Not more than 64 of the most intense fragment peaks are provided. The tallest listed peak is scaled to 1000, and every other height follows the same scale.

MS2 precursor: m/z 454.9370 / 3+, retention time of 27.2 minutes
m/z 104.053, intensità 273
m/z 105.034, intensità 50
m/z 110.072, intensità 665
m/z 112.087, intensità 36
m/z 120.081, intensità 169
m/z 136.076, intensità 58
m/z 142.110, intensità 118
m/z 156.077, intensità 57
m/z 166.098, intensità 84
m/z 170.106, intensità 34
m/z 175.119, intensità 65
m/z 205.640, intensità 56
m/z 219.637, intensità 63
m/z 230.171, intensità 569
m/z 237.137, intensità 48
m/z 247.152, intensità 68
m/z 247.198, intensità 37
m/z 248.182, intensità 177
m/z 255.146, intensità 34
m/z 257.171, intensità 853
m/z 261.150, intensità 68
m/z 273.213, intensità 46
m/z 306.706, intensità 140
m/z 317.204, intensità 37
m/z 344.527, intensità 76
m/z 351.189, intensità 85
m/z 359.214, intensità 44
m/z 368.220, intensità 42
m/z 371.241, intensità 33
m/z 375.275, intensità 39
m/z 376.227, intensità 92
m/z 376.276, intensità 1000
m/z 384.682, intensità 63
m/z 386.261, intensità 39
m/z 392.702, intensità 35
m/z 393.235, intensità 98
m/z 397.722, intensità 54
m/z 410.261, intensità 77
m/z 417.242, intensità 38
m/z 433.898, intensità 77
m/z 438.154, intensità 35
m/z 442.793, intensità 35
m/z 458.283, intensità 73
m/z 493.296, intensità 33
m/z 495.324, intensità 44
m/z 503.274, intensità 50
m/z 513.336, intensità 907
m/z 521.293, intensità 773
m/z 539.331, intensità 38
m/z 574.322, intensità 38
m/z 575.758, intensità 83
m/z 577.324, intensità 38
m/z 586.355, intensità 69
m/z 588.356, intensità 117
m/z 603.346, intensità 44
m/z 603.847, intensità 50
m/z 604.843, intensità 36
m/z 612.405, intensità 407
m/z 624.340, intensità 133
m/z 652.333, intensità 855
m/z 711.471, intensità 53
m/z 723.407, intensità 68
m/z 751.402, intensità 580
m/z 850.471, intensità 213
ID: (tmt)-YQMVVHK(tmt) (prob. 0.99)
Intensity explained: 74%
Source protein: Arginyl-tRNA--protein transferase 1 (Ate1, Q9Z2A5)
Species: Mus musculus
Precursor neutral mass: 1361.789 Da
Fragment annotation:
- 376.276: y1
- 513.336: y2
- 257.171: y2++
- 612.405: y3
- 306.706: y3++
- 711.471: y4
- 393.235: b1
- 521.293: b2
- 652.333: b3
- 751.402: b4
- 850.471: b5
- 495.324: y2-H2O
- 493.296: a2
- 624.340: a3
- 723.407: a4
- 237.137: internal-VH
- 104.053: imm. M
- 110.072: imm. H
- 136.076: imm. Y
- 230.171: whole tag

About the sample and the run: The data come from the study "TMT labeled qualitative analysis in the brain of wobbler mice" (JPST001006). Species sampled: Mus musculus. Sample conditions: material: brain; tmt mix: wobbler and wild type; fraction: 5. Protein cleavage by trypsin. Instrument: Q Exactive.